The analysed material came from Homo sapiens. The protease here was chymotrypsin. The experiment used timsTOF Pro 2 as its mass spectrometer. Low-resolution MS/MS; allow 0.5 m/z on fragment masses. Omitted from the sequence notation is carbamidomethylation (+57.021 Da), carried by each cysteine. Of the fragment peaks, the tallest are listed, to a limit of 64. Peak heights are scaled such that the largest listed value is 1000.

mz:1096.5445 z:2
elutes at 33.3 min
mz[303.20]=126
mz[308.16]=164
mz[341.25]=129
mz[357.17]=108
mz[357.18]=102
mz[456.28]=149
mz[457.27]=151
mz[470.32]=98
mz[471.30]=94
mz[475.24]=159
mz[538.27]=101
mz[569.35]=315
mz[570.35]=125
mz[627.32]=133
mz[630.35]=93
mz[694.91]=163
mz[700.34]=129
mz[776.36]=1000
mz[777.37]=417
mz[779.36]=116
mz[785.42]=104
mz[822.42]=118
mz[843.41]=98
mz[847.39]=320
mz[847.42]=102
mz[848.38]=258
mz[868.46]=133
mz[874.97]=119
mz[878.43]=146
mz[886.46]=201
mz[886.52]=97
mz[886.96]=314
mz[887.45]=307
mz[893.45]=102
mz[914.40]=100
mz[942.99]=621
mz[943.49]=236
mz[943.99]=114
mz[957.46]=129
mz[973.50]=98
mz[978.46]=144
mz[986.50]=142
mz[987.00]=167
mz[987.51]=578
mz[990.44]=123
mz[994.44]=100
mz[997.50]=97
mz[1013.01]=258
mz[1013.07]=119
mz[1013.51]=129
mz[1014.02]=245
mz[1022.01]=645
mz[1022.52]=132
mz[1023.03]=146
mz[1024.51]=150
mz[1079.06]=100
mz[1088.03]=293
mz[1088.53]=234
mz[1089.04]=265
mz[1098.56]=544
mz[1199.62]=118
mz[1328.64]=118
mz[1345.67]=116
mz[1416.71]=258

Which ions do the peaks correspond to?
- y3+, 308.16
- y7+, 776.36
- y8+, 847.39
- y9+, 994.44
- b3+, 341.25
- b4+, 456.28
- b5+, 569.35
- b9+, 868.46
- b13+, 1345.67
- b14+, 1416.71
- b18++, 942.99
- b20++, 1022.01
- b13-NH3+, 1328.64
- b5+ M+1, 570.35
- y7+ M+1, 777.37

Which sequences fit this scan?
IQVDIGGGQTKTFAPEEISAM
Est. probability: 0.99